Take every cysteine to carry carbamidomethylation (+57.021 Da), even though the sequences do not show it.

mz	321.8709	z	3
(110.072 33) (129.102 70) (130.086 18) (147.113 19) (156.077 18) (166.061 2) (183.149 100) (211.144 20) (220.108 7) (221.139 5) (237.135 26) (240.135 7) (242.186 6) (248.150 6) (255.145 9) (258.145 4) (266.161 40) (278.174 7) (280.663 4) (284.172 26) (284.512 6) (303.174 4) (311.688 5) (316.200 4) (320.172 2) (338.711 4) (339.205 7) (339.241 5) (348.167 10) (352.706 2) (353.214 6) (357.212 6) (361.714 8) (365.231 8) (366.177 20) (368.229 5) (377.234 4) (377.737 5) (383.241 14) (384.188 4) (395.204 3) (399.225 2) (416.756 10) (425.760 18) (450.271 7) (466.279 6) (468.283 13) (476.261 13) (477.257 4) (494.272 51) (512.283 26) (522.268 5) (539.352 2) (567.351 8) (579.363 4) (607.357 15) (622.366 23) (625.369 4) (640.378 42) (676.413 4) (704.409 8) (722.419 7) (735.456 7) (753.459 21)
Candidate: IPLKEVHK (confident)
Elemental formula: C45H78N12O11; Theoretical neutral mass: 962.5913 Da; Precursor mass error: -0.4 ppm; Share of listed intensity explained: 79%; Cleavages seen: 7 of 7; Taxon: Homo sapiens; Measured neutral mass: 962.591 Da; Order taken from the database: none
What each peak is: 110.072 (imm H) | 129.102 (y_1-H2O) | 130.086 (y_1-NH3) | 147.113 (y_1) | 183.149 (a_2) | 211.144 (b_2) | 237.135 (internal VH) | 240.135 (internal KE-H2O) | 242.186 (internal LK) | 258.145 (internal KE) | 266.161 (y_2-H2O) | 284.172 (y_2) | 311.688 (y_5-H2O^2) | 339.205 (internal KEV-H2O) | 339.241 (internal PLK) | 348.167 (internal EVH-H2O) | 357.212 (internal KEV) | 365.231 (y_3-H2O) | 366.177 (internal EVH) | 368.229 (y_6-H2O^2) | 377.234 (y_6^2) | 383.241 (y_3) | 416.756 (y_7-H2O^2) | 425.760 (y_7^2) | 468.283 (internal PLKE) | 494.272 (y_4-H2O) | 512.283 (y_4) | 567.351 (internal PLKEV) | 622.366 (y_5-H2O) | 640.378 (y_5) | 704.409 (internal PLKEVH) | 735.456 (y_6-H2O) | 753.459 (y_6)

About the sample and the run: The sample was taken from Homo sapiens. For these spectra the fragmentation method was HCD.